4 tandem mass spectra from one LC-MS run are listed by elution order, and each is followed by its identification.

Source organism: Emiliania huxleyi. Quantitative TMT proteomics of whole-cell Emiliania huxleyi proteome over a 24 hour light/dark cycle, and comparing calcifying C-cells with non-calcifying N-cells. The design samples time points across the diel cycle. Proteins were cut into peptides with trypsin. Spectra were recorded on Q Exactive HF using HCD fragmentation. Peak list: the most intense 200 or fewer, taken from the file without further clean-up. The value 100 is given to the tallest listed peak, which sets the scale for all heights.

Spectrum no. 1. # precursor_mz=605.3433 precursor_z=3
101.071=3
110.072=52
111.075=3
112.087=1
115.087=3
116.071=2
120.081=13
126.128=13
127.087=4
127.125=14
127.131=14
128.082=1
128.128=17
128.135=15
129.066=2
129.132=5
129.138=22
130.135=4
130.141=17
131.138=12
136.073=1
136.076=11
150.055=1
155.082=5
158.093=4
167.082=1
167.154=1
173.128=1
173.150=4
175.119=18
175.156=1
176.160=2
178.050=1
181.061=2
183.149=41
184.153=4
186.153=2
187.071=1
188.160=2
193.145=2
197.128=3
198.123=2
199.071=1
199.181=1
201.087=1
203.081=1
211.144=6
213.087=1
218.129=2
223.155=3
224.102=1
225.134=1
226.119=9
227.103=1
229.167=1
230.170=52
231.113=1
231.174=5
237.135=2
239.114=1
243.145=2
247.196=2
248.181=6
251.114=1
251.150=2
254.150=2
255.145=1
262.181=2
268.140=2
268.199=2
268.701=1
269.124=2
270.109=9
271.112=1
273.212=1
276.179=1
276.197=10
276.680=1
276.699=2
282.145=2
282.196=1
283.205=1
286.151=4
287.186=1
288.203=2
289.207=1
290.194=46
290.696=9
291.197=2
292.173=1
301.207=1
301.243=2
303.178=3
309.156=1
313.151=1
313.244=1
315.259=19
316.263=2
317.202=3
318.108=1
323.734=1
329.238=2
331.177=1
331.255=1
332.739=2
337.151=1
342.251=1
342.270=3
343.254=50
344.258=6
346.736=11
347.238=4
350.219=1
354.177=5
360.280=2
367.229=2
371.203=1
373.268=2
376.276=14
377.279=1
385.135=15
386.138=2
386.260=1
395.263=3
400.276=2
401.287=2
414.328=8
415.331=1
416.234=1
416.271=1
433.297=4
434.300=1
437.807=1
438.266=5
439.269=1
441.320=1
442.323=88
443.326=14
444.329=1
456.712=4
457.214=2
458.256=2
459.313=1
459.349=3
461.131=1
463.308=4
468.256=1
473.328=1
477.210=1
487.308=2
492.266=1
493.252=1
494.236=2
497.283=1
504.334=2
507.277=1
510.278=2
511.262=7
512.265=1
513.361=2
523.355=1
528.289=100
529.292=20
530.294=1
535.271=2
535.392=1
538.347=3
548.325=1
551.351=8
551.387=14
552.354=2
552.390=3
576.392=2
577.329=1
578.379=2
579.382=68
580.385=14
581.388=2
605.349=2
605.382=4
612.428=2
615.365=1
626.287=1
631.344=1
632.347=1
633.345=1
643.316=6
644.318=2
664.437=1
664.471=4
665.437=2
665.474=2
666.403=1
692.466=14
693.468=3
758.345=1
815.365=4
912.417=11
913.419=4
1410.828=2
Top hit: [+229.1629]-IVHLPLPGDDPQQR
Posterior probability: 0.99
Error: +1.7 ppm
Identified fragments: 101.071 = Imm-Q, 110.072 = Imm-H, 111.075 = Imm-H iso1, 112.087 = Imm-R-NH3, 126.128 = reporter ion, 127.087 = internal PG-CO, 127.125 = reporter ion, 127.131 = reporter ion, 128.128 = reporter ion, 128.135 = reporter ion, 129.132 = reporter ion, 129.138 = reporter ion, 130.135 = reporter ion, 130.141 = reporter ion, 131.138 = reporter ion, 155.082 = internal PG, 158.093 = y1-NH3, 175.119 = y1, 183.149 = internal LP-CO, 184.153 = internal LP-CO iso1, 198.123 = internal PQ-CO, 211.144 = internal LP, 213.087 = internal DP, 223.155 = internal HL-CO, 226.119 = internal PQ, 230.170 = cleaved tag, 231.174 = cleaved tag iso1, 237.135 = internal VH, 251.150 = internal HL, 270.109 = internal PGD, 271.112 = internal PGD iso1, 286.151 = y2-NH3, 290.194 = b3++, 290.696 = b3++ iso1, 291.197 = b3++ iso2, 303.178 = y2, 315.259 = a1, 316.263 = a1 iso1, 343.254 = b1, 344.258 = b1 iso1, 346.736 = b4++, 347.238 = b4++ iso1, 350.219 = internal VHL, 354.177 = internal PQQ, 385.135 = internal PGDD, 386.138 = internal PGDD iso1, 386.260 = b5-H2O++, 395.263 = b5++, 414.328 = a2, 415.331 = a2 iso1, 442.323 = b2, 443.326 = b2 iso1, 444.329 = b2 iso2, 456.712 = y8++, 457.214 = y8++ iso1, 510.278 = y4-H2O, 511.262 = y4-NH3, 512.265 = y4-NH3 iso1, 528.289 = y4, 529.292 = y4 iso1, 530.294 = y4 iso2, 551.387 = a3, 552.390 = a3 iso1, 579.382 = b3, 580.385 = b3 iso1, 581.388 = b3 iso2, 626.287 = y5-NH3, 643.316 = y5, 644.318 = y5 iso1, 664.471 = a4, 665.474 = a4 iso1, 692.466 = b4, 693.468 = b4 iso1, 758.345 = y6, 815.365 = y7, 912.417 = y8, 913.419 = y8 iso1

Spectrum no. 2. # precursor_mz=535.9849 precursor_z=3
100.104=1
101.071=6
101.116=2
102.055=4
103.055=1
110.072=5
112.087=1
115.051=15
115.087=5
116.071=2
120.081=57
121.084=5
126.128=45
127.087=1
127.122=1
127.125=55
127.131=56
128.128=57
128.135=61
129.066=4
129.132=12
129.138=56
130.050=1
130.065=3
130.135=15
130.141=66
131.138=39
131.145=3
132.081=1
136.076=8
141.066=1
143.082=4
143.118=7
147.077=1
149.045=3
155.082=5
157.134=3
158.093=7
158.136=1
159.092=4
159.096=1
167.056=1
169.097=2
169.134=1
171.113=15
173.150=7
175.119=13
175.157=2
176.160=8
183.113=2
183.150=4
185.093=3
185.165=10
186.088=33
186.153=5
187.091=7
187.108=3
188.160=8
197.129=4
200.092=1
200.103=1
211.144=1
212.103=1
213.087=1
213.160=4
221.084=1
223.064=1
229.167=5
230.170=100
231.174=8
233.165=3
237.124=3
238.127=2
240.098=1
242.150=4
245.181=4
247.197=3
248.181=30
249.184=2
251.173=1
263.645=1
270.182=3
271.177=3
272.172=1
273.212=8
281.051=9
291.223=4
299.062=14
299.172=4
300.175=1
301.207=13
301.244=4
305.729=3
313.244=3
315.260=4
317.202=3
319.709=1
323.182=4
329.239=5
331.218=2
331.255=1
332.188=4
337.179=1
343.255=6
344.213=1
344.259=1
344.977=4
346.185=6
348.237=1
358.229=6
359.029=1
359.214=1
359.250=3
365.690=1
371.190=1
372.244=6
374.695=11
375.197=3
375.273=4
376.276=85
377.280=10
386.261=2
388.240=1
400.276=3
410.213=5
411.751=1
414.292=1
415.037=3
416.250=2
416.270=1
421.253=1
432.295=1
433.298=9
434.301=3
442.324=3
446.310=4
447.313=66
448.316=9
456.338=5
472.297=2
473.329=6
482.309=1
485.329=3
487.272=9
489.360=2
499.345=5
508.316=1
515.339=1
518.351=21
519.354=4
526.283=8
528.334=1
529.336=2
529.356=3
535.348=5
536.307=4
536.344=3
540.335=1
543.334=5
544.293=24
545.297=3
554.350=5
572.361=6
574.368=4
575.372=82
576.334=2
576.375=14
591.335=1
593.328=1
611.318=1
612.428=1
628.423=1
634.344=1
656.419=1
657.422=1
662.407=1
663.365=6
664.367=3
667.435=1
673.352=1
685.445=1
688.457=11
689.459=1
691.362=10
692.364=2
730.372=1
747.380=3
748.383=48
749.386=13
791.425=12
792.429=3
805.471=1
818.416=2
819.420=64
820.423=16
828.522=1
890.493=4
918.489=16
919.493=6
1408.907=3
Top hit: [+229.1629]-AGEGFGAVLGAAK[+229.1629]
Posterior probability: 0.99
Error: +2.3 ppm
Identified fragments: 101.071 = internal GA-CO, 102.055 = Imm-E, 115.087 = internal AA-CO, 120.081 = Imm-F, 121.084 = Imm-F iso1, 126.128 = reporter ion, 127.122 = reporter ion, 127.125 = reporter ion, 127.131 = reporter ion, 128.128 = reporter ion, 128.135 = reporter ion, 129.066 = internal GA, 129.132 = reporter ion, 129.138 = reporter ion, 130.135 = reporter ion, 130.141 = reporter ion, 131.138 = reporter ion, 131.145 = reporter ion, 143.082 = internal AA, 143.118 = internal AV-CO, 171.113 = internal AV, 185.165 = internal VL-CO, 200.103 = internal GAA, 213.160 = internal VL, 230.170 = cleaved tag, 231.174 = cleaved tag iso1, 242.150 = internal LGA, 270.182 = internal VLG, 273.212 = a1, 301.207 = b1, 358.229 = b2, 359.250 = y1-NH3, 376.276 = y1, 377.280 = y1 iso1, 447.313 = y2, 448.316 = y2 iso1, 487.272 = b3, 518.351 = y3, 519.354 = y3 iso1, 526.283 = b4-H2O, 544.293 = b4, 545.297 = b4 iso1, 575.372 = y4, 576.375 = y4 iso1, 663.365 = a5, 664.367 = a5 iso1, 673.352 = b5-H2O, 688.457 = y5, 689.459 = y5 iso1, 691.362 = b5, 692.364 = b5 iso1, 730.372 = b6-H2O, 748.383 = b6, 749.386 = b6 iso1, 791.425 = a7, 792.429 = a7 iso1, 819.420 = b7, 820.423 = b7 iso1, 890.493 = a8, 918.489 = b8, 919.493 = b8 iso1

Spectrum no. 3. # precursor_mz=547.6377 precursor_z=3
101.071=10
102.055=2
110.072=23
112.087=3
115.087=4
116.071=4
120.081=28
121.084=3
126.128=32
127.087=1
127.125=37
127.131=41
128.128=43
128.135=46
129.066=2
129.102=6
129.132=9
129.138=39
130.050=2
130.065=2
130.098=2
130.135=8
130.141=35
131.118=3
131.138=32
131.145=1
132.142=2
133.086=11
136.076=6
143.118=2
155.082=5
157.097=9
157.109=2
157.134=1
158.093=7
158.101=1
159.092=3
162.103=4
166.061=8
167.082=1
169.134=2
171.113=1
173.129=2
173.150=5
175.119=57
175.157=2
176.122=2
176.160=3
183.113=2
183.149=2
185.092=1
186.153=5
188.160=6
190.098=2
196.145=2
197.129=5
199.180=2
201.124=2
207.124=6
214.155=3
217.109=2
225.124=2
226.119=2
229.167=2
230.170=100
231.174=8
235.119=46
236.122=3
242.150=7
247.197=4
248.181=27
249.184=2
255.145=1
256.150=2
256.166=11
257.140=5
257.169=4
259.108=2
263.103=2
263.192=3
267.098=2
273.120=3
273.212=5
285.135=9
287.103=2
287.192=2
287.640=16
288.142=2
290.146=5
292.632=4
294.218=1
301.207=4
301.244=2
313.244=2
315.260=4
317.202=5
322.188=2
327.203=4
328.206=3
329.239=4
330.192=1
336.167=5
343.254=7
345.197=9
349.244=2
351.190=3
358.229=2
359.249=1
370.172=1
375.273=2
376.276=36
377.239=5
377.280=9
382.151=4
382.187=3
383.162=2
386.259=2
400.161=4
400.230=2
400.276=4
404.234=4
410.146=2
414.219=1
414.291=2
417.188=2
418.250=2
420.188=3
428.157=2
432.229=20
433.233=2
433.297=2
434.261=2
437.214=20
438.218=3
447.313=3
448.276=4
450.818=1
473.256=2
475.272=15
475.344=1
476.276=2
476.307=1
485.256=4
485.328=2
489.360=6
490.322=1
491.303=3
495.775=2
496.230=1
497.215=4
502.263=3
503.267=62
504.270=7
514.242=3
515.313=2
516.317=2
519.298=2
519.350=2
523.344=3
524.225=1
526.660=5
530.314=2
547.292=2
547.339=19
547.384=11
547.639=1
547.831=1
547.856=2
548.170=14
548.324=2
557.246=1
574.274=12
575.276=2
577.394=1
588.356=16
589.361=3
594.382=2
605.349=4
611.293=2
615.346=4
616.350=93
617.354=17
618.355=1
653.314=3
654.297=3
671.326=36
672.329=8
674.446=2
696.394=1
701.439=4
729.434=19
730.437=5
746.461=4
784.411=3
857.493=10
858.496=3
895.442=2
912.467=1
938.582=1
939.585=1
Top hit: [+229.1629]-DSALLQLPHFDR
Posterior probability: 0.99
Error: +1.7 ppm
Identified fragments: 101.071 = Imm-Q, 110.072 = Imm-H, 112.087 = Imm-R-NH3, 120.081 = Imm-F, 121.084 = Imm-F iso1, 126.128 = reporter ion, 127.125 = reporter ion, 127.131 = reporter ion, 128.128 = reporter ion, 128.135 = reporter ion, 129.132 = reporter ion, 129.138 = reporter ion, 130.135 = reporter ion, 130.141 = reporter ion, 131.138 = reporter ion, 131.145 = reporter ion, 132.142 = reporter ion iso1, 157.109 = y1-H2O, 158.093 = y1-NH3, 175.119 = y1, 176.122 = y1 iso1, 207.124 = internal PH-CO, 214.155 = internal LQ-CO, 230.170 = cleaved tag, 231.174 = cleaved tag iso1, 235.119 = internal PH, 236.122 = internal PH iso1, 242.150 = internal LQ, 257.140 = internal HF-CO, 263.103 = internal FD, 273.120 = y2-NH3, 285.135 = internal HF, 287.640 = y4++, 288.142 = y4++ iso1, 290.146 = y2, 317.202 = a1, 336.167 = y5++, 345.197 = b1, 382.187 = internal PHF, 400.161 = internal HFD, 404.234 = a2, 414.219 = b2-H2O, 420.188 = y3-NH3, 432.229 = b2, 433.233 = b2 iso1, 437.214 = y3, 438.218 = y3 iso1, 475.272 = a3, 476.276 = a3 iso1, 485.256 = b3-H2O, 497.215 = internal PHFD, 503.267 = b3, 504.270 = b3 iso1, 547.639 = prec+++, 557.246 = y4-NH3, 574.274 = y4, 575.276 = y4 iso1, 588.356 = a4, 589.361 = a4 iso1, 616.350 = b4, 617.354 = b4 iso1, 618.355 = b4 iso2, 653.314 = y5-H2O, 654.297 = y5-NH3, 671.326 = y5, 672.329 = y5 iso1, 701.439 = a5, 729.434 = b5, 730.437 = b5 iso1, 784.411 = y6, 857.493 = b6, 858.496 = b6 iso1, 895.442 = y7-NH3, 912.467 = y7

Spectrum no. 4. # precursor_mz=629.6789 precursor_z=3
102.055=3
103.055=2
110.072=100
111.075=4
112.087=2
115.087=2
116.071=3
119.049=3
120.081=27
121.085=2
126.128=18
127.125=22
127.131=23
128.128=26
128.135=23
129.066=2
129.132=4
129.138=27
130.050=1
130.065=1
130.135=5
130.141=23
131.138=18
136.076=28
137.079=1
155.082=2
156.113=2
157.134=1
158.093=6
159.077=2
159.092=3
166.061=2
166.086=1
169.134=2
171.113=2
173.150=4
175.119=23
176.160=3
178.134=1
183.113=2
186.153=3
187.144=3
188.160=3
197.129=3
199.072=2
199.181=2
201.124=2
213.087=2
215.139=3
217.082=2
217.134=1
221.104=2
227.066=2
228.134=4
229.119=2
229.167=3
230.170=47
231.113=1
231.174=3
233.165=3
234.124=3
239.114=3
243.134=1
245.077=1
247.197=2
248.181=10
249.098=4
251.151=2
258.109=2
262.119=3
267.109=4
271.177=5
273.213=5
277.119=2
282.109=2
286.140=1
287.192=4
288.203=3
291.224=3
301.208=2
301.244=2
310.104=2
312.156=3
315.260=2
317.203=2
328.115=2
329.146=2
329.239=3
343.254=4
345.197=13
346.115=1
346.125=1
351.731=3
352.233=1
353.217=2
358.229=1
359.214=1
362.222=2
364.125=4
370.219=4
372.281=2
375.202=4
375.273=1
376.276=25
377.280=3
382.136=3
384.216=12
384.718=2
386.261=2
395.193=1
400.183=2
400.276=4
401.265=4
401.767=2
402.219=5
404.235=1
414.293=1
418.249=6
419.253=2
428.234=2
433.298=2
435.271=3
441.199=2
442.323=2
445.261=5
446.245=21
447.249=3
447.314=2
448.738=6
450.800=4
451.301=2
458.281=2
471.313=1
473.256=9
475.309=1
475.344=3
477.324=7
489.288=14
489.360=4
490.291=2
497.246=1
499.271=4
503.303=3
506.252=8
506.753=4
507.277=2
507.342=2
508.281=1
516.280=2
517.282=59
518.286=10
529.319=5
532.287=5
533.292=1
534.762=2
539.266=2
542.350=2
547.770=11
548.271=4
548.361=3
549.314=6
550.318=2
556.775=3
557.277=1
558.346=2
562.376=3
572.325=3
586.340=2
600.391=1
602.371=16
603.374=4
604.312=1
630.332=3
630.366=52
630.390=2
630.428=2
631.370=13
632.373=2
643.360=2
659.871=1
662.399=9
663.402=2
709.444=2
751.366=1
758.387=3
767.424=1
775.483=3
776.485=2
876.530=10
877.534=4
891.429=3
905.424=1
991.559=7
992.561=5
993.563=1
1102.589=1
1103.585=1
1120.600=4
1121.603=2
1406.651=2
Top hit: [+229.1629]-DTALHEDTLINFLR
Posterior probability: 0.99
Error: +2.5 ppm
Identified fragments: 102.055 = Imm-E, 110.072 = Imm-H, 111.075 = Imm-H iso1, 112.087 = Imm-R-NH3, 120.081 = Imm-F, 121.085 = Imm-F iso1, 126.128 = reporter ion, 127.125 = reporter ion, 127.131 = reporter ion, 128.128 = reporter ion, 128.135 = reporter ion, 129.132 = reporter ion, 129.138 = reporter ion, 130.135 = reporter ion, 130.141 = reporter ion, 131.138 = reporter ion, 158.093 = y1-NH3, 175.119 = y1, 187.144 = internal TL-CO, 197.129 = internal TL-H2O, 199.072 = internal DT-H2O, 215.139 = internal TL, 217.082 = internal DT, 227.066 = internal ED-H2O, 228.134 = internal IN, 230.170 = cleaved tag, 231.174 = cleaved tag iso1, 234.124 = internal NF-CO, 239.114 = internal HE-CO, 245.077 = internal ED, 249.098 = internal HE-H2O, 251.151 = internal LH, 262.119 = internal NF, 267.109 = internal HE, 271.177 = y2-NH3, 288.203 = y2, 317.203 = a1, 328.115 = internal EDT-H2O, 345.197 = b1, 346.125 = internal EDT, 364.125 = internal HED-H2O, 375.202 = internal INF, 382.136 = internal HED, 384.216 = b5++, 384.718 = b5++ iso1, 418.249 = a2, 419.253 = a2 iso1, 428.234 = b2-H2O, 435.271 = y3, 446.245 = b2, 447.249 = b2 iso1, 448.738 = b6++, 489.288 = a3, 490.291 = a3 iso1, 497.246 = b7-H2O++, 499.271 = b3-H2O, 506.252 = b7++, 506.753 = b7++ iso1, 517.282 = b3, 518.286 = b3 iso1, 532.287 = y4-NH3, 533.292 = y4-NH3 iso1, 547.770 = b8-H2O++, 548.271 = b8-H2O++ iso1, 549.314 = y4, 550.318 = y4 iso1, 556.775 = b8++, 557.277 = b8++ iso1, 604.312 = b9-H2O++, 662.399 = y5, 663.402 = y5 iso1, 767.424 = b5, 775.483 = y6, 776.485 = y6 iso1, 876.530 = y7, 877.534 = y7 iso1, 991.559 = y8, 992.561 = y8 iso1, 993.563 = y8 iso2, 1102.589 = y9-H2O, 1120.600 = y9, 1121.603 = y9 iso1